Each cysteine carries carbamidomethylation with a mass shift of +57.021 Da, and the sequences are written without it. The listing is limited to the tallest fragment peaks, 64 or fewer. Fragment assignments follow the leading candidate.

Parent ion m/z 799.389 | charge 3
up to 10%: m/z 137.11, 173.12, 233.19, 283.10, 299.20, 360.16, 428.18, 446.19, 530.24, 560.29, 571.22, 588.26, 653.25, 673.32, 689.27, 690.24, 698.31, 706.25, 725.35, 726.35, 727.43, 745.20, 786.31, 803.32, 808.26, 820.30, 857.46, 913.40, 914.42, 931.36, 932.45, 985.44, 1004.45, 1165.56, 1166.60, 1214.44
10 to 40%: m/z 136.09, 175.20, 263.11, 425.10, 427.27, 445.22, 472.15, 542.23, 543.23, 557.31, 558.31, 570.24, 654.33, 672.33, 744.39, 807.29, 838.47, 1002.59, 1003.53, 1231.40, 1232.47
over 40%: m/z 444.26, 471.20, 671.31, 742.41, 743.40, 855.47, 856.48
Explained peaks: 136.09 = imm. Y | 175.20 = y1 | 427.27 = y4-NH3 | 428.18 = y4-NH3 isotope | 444.26 = y4 | 445.22 = y4 isotope | 471.20 = b4-H2O | 472.15 = b4-H2O isotope | 557.31 = y5 | 560.29 = a5 | 570.24 = b5-H2O | 571.22 = b5-H2O isotope | 588.26 = b5 | 654.33 = y6-NH3 | 671.31 = y6 | 672.33 = y6 isotope | 689.27 = b6 | 725.35 = y7-NH3 | 742.41 = y7 | 743.40 = y7 isotope | 786.31 = b7-NH3 | 803.32 = b7 | 838.47 = y8-NH3 | 855.47 = y8 | 913.40 = b8-H2O | 914.42 = b8-NH3 | 931.36 = b8 | 1002.59 = y9 | 1165.56 = y10 | 1214.44 = b11-NH3 | 1231.40 = b11
Rank 1: EPFDVTNQEGNYFLANLPATR
Assignment confidence: 99%
Intensity explained: 68%
Bond coverage: 12 of 20
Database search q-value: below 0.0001
Protein: Cna B-type (Tery_3498, Q10YT6)
Measured neutral mass: 2395.145 Da
Order taken from the database: E1-V5, E9-N11, P18-T20

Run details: The sample is from Trichodesmium erythraeum IMS101. Experimental condition: strain: IMS101. Digest: trypsin. MS instrument: Orbitrap Fusion. MS2 resolution: low (0.5 m/z tolerance).